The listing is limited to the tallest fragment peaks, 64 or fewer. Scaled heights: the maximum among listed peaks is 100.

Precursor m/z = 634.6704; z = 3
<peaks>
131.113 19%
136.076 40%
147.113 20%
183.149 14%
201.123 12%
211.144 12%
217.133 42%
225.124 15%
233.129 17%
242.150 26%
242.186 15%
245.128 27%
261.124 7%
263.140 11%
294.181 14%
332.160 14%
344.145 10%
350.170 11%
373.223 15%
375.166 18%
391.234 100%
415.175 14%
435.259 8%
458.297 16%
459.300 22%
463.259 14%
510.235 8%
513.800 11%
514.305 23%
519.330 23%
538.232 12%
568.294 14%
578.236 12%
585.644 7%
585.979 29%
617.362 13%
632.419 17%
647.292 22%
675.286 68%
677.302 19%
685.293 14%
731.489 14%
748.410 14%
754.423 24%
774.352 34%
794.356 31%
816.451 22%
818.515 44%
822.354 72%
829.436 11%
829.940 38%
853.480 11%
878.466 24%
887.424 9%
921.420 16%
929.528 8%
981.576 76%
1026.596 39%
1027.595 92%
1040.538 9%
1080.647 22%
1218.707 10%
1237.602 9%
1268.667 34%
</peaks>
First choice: FPYNYHVYSVIKPFK (prob. 99%)
Precursor error: +0.9 ppm; Matched intensity: 53%; Backbone bonds with an ion: 12 of 14; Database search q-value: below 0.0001; Organism: Sordaria macrospora; Neutral mass: 1900.989 Da; Stretches of unproven order: Y3-Y5
Matched peaks:
<peaks>
131.113 19% (unknown)
136.076 40% (imm(Y))
147.113 20% (y1)
183.149 14% (unknown)
201.123 12% (unknown)
211.144 12% (unknown)
217.133 42% (a2)
225.124 15% (unknown)
233.129 17% (unknown)
242.150 26% (unknown)
242.186 15% (unknown)
245.128 27% (b2)
261.124 7% (unknown)
263.140 11% (unknown)
294.181 14% (y2)
332.160 14% (int(VYS-H2O))
344.145 10% (unknown)
350.170 11% (int(VYS))
373.223 15% (y3-H2O)
375.166 18% (int(PYN))
391.234 100% (y3)
415.175 14% (int(NYH))
435.259 8% (unknown)
458.297 16% (unknown)
459.300 22% (unknown)
463.259 14% (unknown)
510.235 8% (unknown)
513.800 11% (unknown)
514.305 23% (unknown)
519.330 23% (y4)
538.232 12% (int(PYNY))
568.294 14% (unknown)
578.236 12% (int(YNYH))
585.644 7% (y14^3)
585.979 29% (unknown)
617.362 13% (unknown)
632.419 17% (y5)
647.292 22% (unknown)
675.286 68% (int(PYNYH))
677.302 19% (unknown)
685.293 14% (b5)
731.489 14% (y6)
748.410 14% (unknown)
754.423 24% (unknown)
774.352 34% (int(PYNYHV))
794.356 31% (a6)
816.451 22% (unknown)
818.515 44% (y7)
822.354 72% (b6)
829.436 11% (y13^2)
829.940 38% (unknown)
853.480 11% (unknown)
878.466 24% (unknown)
887.424 9% (unknown)
921.420 16% (b7)
929.528 8% (unknown)
981.576 76% (y8)
1026.596 39% (unknown)
1027.595 92% (unknown)
1040.538 9% (unknown)
1080.647 22% (y9)
1218.707 10% (unknown)
1237.602 9% (unknown)
1268.667 34% (unknown)
</peaks>

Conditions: The biological material was derived from Sordaria macrospora. Recorded for this sample: strain: R19027 (wild type); genotype: wild type; genome: PRJNA391581; material: mycelium; time: 7 days; medium: BMM liquid medium; method: trypsin digestion, pH 8. Cleaved with trypsin.